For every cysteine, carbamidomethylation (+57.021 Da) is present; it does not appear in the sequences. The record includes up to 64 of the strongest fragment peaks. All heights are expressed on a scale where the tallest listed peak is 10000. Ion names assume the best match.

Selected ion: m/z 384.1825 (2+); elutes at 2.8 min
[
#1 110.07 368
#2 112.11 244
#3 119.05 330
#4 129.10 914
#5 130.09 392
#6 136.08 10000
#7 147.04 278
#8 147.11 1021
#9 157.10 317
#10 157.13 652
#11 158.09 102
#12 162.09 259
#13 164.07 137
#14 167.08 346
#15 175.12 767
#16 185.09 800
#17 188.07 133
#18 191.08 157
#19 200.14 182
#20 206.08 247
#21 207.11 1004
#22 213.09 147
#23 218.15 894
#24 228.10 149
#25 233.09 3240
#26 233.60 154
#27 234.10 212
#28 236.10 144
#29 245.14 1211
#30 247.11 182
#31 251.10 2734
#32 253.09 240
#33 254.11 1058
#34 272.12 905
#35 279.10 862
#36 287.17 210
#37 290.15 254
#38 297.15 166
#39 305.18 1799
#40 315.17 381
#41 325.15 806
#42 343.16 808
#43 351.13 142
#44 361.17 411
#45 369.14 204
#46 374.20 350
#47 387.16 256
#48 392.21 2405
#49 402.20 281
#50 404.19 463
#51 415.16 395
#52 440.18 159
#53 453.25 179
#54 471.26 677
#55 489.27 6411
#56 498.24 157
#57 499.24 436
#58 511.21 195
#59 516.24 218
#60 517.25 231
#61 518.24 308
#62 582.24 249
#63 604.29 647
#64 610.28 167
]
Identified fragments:
147.11 y1 +K
218.15 y2 +A
305.18 y3 +S
392.21 y4 +S
489.27 y5 +P
245.14 y5++
604.29 y6 +D
279.10 b2 +YD
129.10 y1-H2O
130.09 y1-NH3
200.14 y2-H2O
287.17 y3-H2O
374.20 y4-H2O
471.26 y5-H2O
251.10 a2
157.10 internal PS-CO
167.08 internal PS-H2O
185.09 internal PS
213.09 internal DP
254.11 internal PSS-H2O
272.12 internal PSS
343.16 internal PSSA
136.08 imm. Y
Proposed sequence: YDPSSAK
Chance of being right: 99%
Modifications: none
Chemical formula: C33H50N8O13
Backbone bonds with an ion: 6 of 6
Observed mass: 766.350 Da
Residues the ladder does not order: none

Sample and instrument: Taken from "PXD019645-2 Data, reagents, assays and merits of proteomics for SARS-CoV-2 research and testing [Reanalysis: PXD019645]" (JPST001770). For digestion, trypsin was used. These spectra were measured on Orbitrap Fusion Lumos.